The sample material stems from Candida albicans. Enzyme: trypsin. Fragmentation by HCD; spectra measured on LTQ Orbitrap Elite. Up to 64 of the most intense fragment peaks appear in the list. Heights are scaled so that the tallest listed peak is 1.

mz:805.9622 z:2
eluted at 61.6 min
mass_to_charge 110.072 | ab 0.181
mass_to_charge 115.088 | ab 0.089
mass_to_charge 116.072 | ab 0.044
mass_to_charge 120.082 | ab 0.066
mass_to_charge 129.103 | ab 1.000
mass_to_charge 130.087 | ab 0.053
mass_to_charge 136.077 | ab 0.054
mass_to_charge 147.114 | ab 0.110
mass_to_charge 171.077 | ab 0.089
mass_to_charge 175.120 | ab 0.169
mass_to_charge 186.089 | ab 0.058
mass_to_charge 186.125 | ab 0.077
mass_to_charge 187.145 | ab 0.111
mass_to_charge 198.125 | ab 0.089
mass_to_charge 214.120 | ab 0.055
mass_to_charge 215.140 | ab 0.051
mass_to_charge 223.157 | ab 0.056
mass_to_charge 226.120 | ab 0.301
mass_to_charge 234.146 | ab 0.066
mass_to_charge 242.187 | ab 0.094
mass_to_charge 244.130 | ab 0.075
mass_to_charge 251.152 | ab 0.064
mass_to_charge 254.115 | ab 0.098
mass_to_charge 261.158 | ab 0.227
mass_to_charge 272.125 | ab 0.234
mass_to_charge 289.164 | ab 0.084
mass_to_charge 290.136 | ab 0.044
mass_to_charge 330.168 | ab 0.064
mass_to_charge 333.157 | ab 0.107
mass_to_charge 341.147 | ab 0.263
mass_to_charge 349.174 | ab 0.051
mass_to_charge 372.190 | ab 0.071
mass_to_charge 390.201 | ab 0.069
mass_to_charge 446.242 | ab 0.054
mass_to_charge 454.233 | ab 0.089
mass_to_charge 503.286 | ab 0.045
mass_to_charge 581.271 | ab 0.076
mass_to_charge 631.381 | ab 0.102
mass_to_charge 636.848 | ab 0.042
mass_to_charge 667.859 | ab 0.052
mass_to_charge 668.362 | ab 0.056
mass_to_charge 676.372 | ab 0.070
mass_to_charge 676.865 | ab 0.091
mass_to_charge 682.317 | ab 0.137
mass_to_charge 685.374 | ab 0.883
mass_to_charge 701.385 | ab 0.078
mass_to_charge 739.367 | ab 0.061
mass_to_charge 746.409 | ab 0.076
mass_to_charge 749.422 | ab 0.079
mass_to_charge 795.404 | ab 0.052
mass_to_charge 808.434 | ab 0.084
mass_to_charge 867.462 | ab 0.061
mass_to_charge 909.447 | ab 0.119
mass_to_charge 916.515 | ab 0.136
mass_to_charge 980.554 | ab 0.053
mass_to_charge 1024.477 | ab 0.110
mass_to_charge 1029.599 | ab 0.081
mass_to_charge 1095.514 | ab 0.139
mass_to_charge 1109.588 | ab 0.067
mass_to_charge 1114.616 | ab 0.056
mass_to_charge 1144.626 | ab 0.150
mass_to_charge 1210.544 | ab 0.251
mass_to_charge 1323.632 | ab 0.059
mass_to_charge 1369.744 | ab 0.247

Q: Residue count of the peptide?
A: Its length is 14 residues.

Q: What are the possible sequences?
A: LKPQDLGIDKIENK
P(correct): 99%

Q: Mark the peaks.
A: 147.11: y(1)+, 261.16: y(2)+, 390.20: y(3)+, 503.29: y(4)+, 631.38: y(5)+, 746.41: y(6)+, 916.52: y(8)+, 1029.60: y(9)+, 1144.63: y(10)+, 636.85: y(11)++, 1369.74: y(12)+, 685.37: y(12)++, 749.42: y(13)++, 242.19: b(2)+, 980.55: b(9)+, 129.10: y(1)-H2O+, 130.09: y(1)-NH3+, 244.13: y(2)-NH3+, 372.19: y(3)-H2O+, 676.37: y(12)-H2O++, 676.87: y(12)-NH3++, 341.15: internal PQD, 454.23: internal PQDL

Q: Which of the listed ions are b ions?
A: b2 and b9.